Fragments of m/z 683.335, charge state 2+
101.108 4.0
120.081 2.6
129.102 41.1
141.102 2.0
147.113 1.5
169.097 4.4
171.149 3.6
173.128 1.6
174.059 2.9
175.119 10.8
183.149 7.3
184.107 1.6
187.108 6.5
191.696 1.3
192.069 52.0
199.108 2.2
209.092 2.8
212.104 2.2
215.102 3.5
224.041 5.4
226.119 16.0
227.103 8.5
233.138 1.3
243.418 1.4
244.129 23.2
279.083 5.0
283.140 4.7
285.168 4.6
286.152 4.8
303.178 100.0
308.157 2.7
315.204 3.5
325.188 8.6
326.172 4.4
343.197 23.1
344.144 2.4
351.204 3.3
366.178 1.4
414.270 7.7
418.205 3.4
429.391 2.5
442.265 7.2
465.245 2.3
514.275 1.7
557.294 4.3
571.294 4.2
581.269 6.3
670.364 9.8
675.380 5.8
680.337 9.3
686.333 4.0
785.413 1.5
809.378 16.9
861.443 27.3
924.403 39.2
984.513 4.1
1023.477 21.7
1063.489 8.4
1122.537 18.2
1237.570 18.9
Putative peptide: KDVVDEVYDQR, 0.99
Mods: none; Bond coverage: 10 of 10; Organism: Bacillus subtilis; Measured neutral mass: 1364.655 Da; Order not fixed by the main ion series: none
Ions assigned:
y1	175.119
y2	303.178
y3	418.205
y4	581.269
y5	680.337
y6	809.378
y7	924.403
y8	1023.477
y9	1122.537
y10	1237.570
b2	244.129
b3	343.197
b4	442.265
b5	557.294
b6	686.333
b7	785.413
b9	1063.489
y2-H2O	285.168
y2-NH3	286.152
b2-H2O	226.119
b2-NH3	227.103
b3-H2O	325.188
b3-NH3	326.172
a1	101.108
a3	315.204
a4	414.270
int. DV-CO	187.108
int. DV	215.102
int. VDE	344.144

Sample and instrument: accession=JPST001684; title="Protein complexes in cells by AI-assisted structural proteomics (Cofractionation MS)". This one is from Bacillus subtilis subsp. subtilis str. 168. Digested with trypsin. Recorded on Q Exactive.